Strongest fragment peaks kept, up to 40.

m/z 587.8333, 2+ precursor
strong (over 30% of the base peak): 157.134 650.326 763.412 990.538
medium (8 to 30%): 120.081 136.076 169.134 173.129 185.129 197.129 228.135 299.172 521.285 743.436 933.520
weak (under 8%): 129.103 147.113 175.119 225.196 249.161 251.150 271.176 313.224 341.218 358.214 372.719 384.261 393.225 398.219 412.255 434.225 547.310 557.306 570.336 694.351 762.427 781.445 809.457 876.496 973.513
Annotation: y1 (175.119), y3 (393.225), y4 (521.285), y5 (650.326), y6 (763.412), y7 (876.496), y8 (933.520), y9 (990.538), b2 (185.129), b4 (299.172), b5 (412.255), y9-NH3 (973.513), a2 (157.134), a4 (271.176), a5 (384.261), int. IGG (228.135), int. IGGL (341.218), immonium F (120.081)
Suggested sequence: AIGGLLEQFAR (99%)
Error: +1.2 ppm; Intensity explained: 73%; Species: Homo sapiens; Observed mass: 1173.652 Da; Order taken from the database: A1-I2, F9-A10

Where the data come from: In terms of species, the sample is from Homo sapiens. Ions fragmented via HCD.